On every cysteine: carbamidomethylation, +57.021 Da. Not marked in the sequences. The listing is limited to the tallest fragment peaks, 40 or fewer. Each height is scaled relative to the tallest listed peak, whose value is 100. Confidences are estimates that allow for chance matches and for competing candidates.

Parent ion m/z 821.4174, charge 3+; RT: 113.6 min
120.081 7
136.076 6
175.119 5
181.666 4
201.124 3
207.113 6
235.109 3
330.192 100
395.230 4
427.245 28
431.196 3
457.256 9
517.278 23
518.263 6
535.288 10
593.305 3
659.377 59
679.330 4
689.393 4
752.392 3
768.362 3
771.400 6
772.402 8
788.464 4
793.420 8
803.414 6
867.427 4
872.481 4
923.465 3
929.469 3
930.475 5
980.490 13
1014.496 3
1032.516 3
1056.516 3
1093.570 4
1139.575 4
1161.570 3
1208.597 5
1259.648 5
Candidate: AAMLAGIGENAGVVDIGDGWAVTFK (0.90)
Formula: C110H172N28O34S
Calculated mass: 2461.2311 Da
Mass error: -0.3 ppm
Explained intensity: 10%
Bonds covered: 6 of 24
Protein match: Phosphoribosylformylglycinamidine synthase subunit PurL (purL, P9WHL7)
Protein's organism: Mycobacterium tuberculosis
Neutral mass: 2461.230 Da
Order not shown by the fragments: A1-G12, D18-V22, T23-K25
Interpreted peaks:
980.49: y9
120.08: Imm-F
1208.60: y11
395.23: y3
1093.57: y10
1056.52: b12
923.47: y8

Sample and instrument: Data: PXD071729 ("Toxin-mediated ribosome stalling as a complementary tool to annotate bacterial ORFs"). The sample is from Mycobacterium tuberculosis H37Rv. Enzyme: trypsin. Which instrument? Orbitrap Eclipse.